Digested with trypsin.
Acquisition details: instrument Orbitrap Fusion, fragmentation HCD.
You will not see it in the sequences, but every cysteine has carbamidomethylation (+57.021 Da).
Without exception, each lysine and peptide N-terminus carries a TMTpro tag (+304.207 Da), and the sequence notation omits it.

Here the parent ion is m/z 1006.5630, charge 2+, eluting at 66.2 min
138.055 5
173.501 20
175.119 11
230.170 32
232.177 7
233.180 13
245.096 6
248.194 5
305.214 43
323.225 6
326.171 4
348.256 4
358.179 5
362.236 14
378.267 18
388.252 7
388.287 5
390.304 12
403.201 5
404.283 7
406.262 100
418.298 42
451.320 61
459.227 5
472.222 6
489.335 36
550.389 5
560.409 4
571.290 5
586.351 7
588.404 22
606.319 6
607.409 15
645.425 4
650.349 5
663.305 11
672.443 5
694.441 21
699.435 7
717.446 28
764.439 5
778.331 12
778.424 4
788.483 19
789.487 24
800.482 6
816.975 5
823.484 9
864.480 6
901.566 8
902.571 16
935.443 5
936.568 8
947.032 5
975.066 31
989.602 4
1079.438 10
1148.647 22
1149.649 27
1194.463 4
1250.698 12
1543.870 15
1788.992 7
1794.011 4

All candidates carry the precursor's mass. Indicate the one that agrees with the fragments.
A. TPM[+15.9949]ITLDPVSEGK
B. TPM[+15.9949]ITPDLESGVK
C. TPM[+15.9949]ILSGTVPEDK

Choose B, TPM[+15.9949]ITPDLESGVK.

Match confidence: 99%
Assignments: {"intact tag": 305.214, "int PDL": 326.171, "int PM[+15.9949]I": 358.179, "a1": 378.267, "b1": 406.262, "y1": 451.320, "int PM[+15.9949]IT": 459.227, "y2": 550.389, "b3-CH4SO": 586.351, "y3": 607.409, "b3": 650.349, "y4": 694.441, "b4-CH4SO": 699.435, "b5-CH4SO": 800.482, "y5": 823.484, "b5": 864.480, "y6": 936.568, "y8": 1148.647, "y8 13C": 1149.649}